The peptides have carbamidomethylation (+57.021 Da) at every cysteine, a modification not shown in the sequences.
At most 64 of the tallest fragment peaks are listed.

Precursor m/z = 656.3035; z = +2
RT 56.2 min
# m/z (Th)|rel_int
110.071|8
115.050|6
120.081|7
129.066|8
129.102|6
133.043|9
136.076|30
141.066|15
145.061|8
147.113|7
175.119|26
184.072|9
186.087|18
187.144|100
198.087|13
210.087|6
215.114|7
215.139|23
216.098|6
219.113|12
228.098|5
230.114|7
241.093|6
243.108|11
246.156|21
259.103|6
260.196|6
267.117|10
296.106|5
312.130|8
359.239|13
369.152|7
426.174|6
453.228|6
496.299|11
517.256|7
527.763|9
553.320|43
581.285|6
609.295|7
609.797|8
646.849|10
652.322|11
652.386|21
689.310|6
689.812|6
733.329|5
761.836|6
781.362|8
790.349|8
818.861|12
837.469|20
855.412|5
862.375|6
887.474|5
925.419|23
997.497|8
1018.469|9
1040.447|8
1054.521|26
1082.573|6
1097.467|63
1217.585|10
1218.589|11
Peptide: TLGDGSEAQFMR
Reliability: very high, 99%
Could also be: none
Modifications: none
Elemental formula: C54H86N16O20S
Intensity explained: 34%
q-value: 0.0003
Precursor neutral mass: 1310.592 Da
Peak annotations: 120.08 (imm F); 175.12 (y1); 187.14 (a2); 215.14 (b2); 453.23 (y3); 581.29 (y4); 652.32 (y5); 781.36 (y6); 925.42 (y8); 1040.45 (y9); 1097.47 (y10)
Probably mixed in: GGAGSGGGSCYGCGQVGHLAR, 3+, precursor 655.62. Ions: 115.05 (b2); 186.09 (b3); 243.11 (b4); 246.16 (y2); 359.24 (y3); 496.30 (y4); 553.32 (y5); 652.39 (y6); 837.47 (y8); 997.50 (y9); 1054.52 (y10); 1217.59 (y11)

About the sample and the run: Species of origin: Phaffia rhodozyma. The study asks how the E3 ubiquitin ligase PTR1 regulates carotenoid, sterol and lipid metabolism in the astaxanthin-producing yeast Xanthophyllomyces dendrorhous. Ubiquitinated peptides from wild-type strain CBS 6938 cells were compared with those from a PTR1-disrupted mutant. Proteins were digested with trypsin. MS instrument: Q Exactive HF-X | fragmentation: HCD.